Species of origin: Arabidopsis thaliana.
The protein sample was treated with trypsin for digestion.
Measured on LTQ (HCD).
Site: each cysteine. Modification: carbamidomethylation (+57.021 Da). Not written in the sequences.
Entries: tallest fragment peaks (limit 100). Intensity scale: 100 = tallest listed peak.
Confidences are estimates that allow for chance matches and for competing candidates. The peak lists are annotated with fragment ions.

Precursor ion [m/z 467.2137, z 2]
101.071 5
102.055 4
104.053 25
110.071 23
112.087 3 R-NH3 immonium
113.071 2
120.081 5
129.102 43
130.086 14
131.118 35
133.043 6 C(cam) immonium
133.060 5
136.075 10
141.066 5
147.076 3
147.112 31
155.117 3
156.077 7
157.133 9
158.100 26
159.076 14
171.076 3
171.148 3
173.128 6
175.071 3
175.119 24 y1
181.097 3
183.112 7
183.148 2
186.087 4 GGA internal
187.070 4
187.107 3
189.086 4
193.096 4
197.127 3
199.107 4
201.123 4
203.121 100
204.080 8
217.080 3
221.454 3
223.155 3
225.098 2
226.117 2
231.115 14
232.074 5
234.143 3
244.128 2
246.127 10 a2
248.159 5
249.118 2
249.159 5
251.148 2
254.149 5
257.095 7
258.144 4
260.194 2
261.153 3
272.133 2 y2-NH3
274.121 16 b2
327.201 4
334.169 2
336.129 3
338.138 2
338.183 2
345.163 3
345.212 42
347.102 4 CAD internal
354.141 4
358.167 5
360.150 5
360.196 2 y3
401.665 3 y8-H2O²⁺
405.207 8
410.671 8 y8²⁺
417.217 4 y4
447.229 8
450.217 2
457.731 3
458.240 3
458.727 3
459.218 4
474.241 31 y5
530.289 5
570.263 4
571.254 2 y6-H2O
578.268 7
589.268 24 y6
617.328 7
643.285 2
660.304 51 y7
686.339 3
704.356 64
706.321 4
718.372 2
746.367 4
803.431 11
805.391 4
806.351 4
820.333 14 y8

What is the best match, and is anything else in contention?
LCADGGANR
Confidence in the match: secure, 99%
Alternatives: none close

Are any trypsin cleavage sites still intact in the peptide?
Zero.

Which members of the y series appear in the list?
y1, y3, y4, y5, y6, y7 and y8.

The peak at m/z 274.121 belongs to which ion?
The signal at m/z 274.121 corresponds to b2, namely the first 2 residues (LC), charge 1+.